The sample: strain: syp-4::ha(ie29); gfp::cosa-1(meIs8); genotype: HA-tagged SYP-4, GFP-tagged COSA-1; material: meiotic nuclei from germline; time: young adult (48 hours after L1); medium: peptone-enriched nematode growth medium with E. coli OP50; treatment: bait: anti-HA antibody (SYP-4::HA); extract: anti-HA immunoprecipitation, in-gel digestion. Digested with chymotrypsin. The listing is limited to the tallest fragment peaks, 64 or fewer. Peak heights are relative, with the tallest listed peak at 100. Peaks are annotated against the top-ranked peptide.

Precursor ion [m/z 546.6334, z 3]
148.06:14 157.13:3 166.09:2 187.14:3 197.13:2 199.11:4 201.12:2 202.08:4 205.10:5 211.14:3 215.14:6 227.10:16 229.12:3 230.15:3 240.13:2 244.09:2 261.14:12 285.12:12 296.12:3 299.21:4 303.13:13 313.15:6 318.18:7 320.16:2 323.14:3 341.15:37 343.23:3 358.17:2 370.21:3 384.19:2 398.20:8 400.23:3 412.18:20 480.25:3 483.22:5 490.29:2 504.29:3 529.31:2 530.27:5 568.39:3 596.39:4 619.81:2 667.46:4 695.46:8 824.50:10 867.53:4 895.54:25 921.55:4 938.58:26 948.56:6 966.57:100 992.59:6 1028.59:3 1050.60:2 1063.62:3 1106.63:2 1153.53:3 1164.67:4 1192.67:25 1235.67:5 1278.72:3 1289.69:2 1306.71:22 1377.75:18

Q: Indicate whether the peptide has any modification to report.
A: The answer is no.

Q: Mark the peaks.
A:
- y1, 148.06
- TP internal, 199.11
- VE-CO internal, 201.12
- PL internal, 211.14
- PE internal, 227.10
- VE internal, 229.12
- KT internal, 230.15
- AAP internal, 240.13
- EN internal, 244.09
- y2, 261.14
- PEN-H2O internal, 323.14
- PEN internal, 341.15
- APEN internal, 412.18
- a5, 568.39
- b5, 596.39
- a6, 667.46
- b6, 695.46
- b7, 824.50
- b8, 895.54
- a9, 938.58
- b9-H2O, 948.56
- b9, 966.57
- b10, 1063.62
- a11, 1164.67
- b11, 1192.67
- a12, 1278.72
- b12-NH3, 1289.69
- b12, 1306.71
- b13, 1377.75

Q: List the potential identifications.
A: RKTPLVEAAPENAIE
Estimated probability: 99%
Other contenders: none found

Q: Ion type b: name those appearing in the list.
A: b5, b6, b7, b8, b9, b10, b11, b12 and b13.

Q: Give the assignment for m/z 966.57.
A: The m/z 966.57 peak is b9, meaning the first 9 residues (RKTPLVEAA), charge 1+.

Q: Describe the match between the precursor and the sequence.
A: Calculated m/z: 546.6334; error: 0.0 ppm.